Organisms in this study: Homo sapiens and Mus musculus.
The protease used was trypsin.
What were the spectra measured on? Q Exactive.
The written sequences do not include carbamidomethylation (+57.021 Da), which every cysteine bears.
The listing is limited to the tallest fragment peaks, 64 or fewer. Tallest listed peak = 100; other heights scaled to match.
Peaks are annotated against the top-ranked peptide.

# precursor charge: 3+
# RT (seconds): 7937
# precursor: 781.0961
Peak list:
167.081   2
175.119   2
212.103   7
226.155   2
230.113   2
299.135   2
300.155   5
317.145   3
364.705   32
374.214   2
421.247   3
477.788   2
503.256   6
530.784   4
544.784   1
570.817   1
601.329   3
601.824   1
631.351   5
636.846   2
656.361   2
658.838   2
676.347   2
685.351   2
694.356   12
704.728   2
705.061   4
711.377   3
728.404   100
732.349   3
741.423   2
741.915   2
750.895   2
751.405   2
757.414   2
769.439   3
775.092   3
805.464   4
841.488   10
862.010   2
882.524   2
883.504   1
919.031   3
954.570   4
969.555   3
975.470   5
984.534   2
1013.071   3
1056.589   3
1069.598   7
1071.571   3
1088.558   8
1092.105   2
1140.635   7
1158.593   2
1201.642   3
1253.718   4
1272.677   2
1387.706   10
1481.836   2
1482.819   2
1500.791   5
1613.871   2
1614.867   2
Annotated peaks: b11^2 = 570.817; y10^2 = 601.329; y5 = 631.351; y11^2 = 636.846; y19^3 = 705.061; b14^2 = 741.915; parent-H2O^3 = 775.092; b10 = 1069.598; b11 = 1140.635; y10 = 1201.642; y11 = 1272.677; b14 = 1482.819
Leading candidate: LDGGLDKLKEATIQLDELNQK (confidence 0.55); LDGGLDKLKEAITQLDELNQK (confidence 0.05)
The order of two neighbouring residues is in doubt.